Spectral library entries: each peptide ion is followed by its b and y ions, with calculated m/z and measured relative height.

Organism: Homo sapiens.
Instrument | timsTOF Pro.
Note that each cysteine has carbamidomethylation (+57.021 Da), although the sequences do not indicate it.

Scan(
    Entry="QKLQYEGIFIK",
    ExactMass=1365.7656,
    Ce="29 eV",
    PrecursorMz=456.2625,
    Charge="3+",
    mass_to_charge=[260.197,370.245,407.265,520.349,577.371,661.367,706.413,869.477],
    ab=[0.58,0.67,1.00,0.24,0.91,0.91,0.11,0.44],
    annotation=["y2","b3","y3","y4","y5","b5","y6","y7"]
)

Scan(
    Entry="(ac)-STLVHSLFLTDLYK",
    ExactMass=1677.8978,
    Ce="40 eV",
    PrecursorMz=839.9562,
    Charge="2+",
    mass_to_charge=[231.098,310.176,344.182,423.260,443.250,538.287,580.309,639.335,667.341,752.419,780.425,899.487,927.493,1012.571,1040.578,1099.603,1236.662,1256.652,1335.731],
    ab=[0.92,0.95,0.79,0.73,0.55,0.71,0.79,0.12,1.00,0.62,0.80,0.54,0.73,0.15,0.65,0.59,0.29,0.40,0.27],
    annotation=["b2","y2","b3","y3","b4","y4","b5","y5","b6","y6","b7","y7","b8","y8","b9","y9","y10","b11","y11"]
)

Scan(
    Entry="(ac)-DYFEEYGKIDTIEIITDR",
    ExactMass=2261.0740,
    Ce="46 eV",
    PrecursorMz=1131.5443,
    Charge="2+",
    mass_to_charge=[290.146,321.108,391.194,468.177,504.278,597.219,617.362,726.262,746.404,859.488,889.325,960.536,1075.563,1188.647,1316.742,1403.600],
    ab=[0.34,0.67,0.36,0.79,0.12,0.29,0.99,0.94,0.44,0.62,0.25,0.55,0.54,0.82,0.51,1.00],
    annotation=["y2","b2","y3","b3","y4","b4","y5","b5","y6","y7","b6","y8","y9","y10","y11","b11"]
)

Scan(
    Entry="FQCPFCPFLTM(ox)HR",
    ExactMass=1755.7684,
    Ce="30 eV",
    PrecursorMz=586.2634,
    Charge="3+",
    mass_to_charge=[276.134,312.178,436.165,459.213,459.237,533.218,539.252,560.261,673.345,680.286,741.328,820.413,917.466,1077.497,1224.565],
    ab=[0.39,0.73,0.57,0.98,0.52,0.44,0.57,0.27,0.68,0.12,0.60,1.00,0.12,0.53,0.43],
    annotation=["b2","y2","b3","y3","y7^2","b4","y8^2","y4","y5","b5","y11^2","y6","y7","y8","y9"]
)

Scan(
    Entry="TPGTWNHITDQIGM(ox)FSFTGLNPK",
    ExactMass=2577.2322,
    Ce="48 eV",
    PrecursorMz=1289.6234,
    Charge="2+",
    mass_to_charge=[357.177,358.208,528.314,629.362,657.299,794.358,907.442,1010.531,1251.575,1455.730],
    ab=[1.00,0.76,0.63,0.28,0.32,0.35,0.54,0.13,0.53,0.44],
    annotation=["b4","y3","y5","y6","b6","b7","b8","y9","b11","y13"]
)

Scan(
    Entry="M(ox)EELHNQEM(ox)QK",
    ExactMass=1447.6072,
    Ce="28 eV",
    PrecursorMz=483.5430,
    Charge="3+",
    mass_to_charge=[275.171,277.085,328.639,397.179,406.128,422.207,449.690,465.709,514.211,519.212,522.251,551.249,586.772,651.293,656.271,679.308,770.314,793.351,898.372,930.410,1027.415],
    ab=[0.55,0.26,0.33,0.13,0.33,0.14,0.06,1.00,0.42,0.80,0.27,0.73,0.47,0.21,0.24,0.45,0.27,0.45,0.13,0.26,0.33],
    annotation=["y2","b2","b5^2","y6^2","b3","y3","b7^2","y7^2","b8^2","b4","y8^2","y4","y9^2","y10^2","b5","y5","b6","y6","b7","y7","b8"]
)

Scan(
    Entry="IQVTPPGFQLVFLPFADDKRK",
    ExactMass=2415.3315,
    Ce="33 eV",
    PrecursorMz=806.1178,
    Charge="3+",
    mass_to_charge=[242.150,341.218,431.309,440.238,442.266,488.764,539.319,545.306,546.336,661.363,693.393,732.400,862.480,879.468,890.991,939.517,968.520,976.521,988.044,1038.568,1081.604,1088.102,1089.605,1180.672,1236.674,1335.742],
    ab=[0.36,0.53,0.36,0.46,1.00,0.44,0.16,0.59,0.33,0.15,0.23,0.40,0.30,0.21,0.48,0.45,0.22,0.28,0.87,0.38,0.14,0.56,0.29,0.16,0.16,0.16],
    annotation=["b2","b3","y3","y7^2","b4","y8^2","b5","y9^2","y4","y5","b7","y6","y14^2","y7","y15^2","y16^2","b9","y8","y17^2","y18^2","b10","y19^2","y9","b11","y10","y11"]
)